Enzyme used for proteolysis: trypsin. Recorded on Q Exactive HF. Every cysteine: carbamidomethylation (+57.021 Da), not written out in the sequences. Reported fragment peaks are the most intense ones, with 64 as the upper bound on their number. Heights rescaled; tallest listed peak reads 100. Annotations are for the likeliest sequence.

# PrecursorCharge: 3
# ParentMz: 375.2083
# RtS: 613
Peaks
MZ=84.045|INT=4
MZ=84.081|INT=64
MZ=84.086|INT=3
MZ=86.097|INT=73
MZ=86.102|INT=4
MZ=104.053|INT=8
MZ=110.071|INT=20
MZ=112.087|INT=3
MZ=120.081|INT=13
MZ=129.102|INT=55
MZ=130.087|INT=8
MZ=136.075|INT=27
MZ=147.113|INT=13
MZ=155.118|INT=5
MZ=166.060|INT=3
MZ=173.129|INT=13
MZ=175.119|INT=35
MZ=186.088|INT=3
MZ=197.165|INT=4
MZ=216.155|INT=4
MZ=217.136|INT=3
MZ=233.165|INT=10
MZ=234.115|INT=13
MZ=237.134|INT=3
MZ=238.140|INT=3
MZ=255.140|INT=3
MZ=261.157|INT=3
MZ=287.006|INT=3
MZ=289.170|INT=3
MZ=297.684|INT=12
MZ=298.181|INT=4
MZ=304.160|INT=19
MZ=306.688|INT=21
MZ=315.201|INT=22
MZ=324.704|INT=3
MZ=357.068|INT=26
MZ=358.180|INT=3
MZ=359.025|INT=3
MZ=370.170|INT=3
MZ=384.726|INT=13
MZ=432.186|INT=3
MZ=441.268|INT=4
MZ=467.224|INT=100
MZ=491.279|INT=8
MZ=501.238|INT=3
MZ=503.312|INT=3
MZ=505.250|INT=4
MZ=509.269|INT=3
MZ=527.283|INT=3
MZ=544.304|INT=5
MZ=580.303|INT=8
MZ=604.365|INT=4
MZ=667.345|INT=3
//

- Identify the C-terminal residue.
  Arginine (R).

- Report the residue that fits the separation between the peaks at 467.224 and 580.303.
  The gap amounts to 113.079; the matching residue is leucine or isoleucine (L/I) at residue mass 113.084.

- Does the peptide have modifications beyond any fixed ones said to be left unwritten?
  No, none to report.

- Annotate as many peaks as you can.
  y1 +R = 175.119, y2 +E = 304.160, y3 +Y = 467.224, y3^2 = 234.115, y4 +I = 580.303, y5 +S = 667.345, b2^2 +KK = 129.102, b5 +AES = 544.304, b5-NH3 = 527.283, imm. E-H2O = 84.045, imm. K-NH3 = 84.081, imm. L/I = 86.097, imm. R-NH3 = 112.087, imm. Y = 136.075

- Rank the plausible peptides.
  KKAESIYER (very high, 99%)

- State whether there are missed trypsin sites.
  2 skipped, after K1 and K2.